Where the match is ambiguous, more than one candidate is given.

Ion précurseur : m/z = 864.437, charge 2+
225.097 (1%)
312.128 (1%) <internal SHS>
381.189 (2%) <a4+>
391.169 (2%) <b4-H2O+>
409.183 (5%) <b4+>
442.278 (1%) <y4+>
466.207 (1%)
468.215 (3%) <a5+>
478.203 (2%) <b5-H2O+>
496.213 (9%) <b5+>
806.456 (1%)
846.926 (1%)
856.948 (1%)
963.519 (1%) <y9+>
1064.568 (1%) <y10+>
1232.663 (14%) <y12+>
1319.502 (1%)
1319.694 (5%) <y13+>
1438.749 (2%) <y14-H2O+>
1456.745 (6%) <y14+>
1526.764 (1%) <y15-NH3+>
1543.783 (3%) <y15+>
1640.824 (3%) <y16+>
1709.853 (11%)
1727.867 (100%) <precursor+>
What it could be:
  SPSHSPATSASYIGPIR, probability 99%
Modifications: none | Matched intensity: 90% | Source protein: Alpha-N-acetylgalactosaminide alpha-2,6-sialyltransferase 2 (St6galnac2, C0J8I2) | Observed mass: 1726.859 Da | Order not shown by the fragments: P6-A7, S9-I13, G14-R17

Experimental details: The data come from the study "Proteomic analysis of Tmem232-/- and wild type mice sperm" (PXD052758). The sample under study is from Mus musculus. Sample conditions: material: sperm from caudal epididymis; time: 8 weeks old; multiplexed genotypes: Tmem232 knockout and wild type. The protein sample was treated with trypsin for digestion. MS used: timsTOF Pro. These are deconvoluted peaks, so an ion of higher charge, the precursor included, can appear at its 1+ m/z.